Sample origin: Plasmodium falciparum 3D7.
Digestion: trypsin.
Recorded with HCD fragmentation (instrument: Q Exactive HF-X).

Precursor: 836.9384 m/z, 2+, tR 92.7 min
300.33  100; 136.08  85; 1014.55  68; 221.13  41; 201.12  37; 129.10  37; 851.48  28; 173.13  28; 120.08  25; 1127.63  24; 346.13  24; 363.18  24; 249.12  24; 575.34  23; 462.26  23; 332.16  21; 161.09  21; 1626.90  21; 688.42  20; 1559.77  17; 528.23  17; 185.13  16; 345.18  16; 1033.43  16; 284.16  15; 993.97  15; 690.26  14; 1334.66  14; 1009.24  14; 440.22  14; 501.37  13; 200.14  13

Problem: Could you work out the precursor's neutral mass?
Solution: That works out to 1671.862 Da: (m/z − 1.00728) × 2.

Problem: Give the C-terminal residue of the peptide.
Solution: The residue is lysine (K).

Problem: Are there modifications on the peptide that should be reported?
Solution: None.

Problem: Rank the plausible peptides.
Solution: LSTDEIYYLLVESK [99%]

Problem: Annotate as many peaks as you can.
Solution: 363.18 y3+, 462.26 y4+, 575.34 y5+, 688.42 y6+, 851.48 y7+, 1014.55 y8+, 1127.63 y9+, 1559.77 y13+, 201.12 b2+, 129.10 y1-H2O+, 345.18 y3-H2O+, 284.16 b3-H2O+, 528.23 b5-H2O+, 173.13 a2+, 346.13 internal TDE, 440.22 internal IYY, 136.08 immonium Y

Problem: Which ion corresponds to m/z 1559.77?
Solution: That peak, m/z 1559.77, is y13+: the last 13 residues (STDEIYYLLVESK), charge 1+.

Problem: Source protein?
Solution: Uncharacterized protein (PF3D7_0420600, A0A146LZZ4), residues 225 to 238.

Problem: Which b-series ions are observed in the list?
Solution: b2.

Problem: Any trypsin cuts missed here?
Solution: No, none.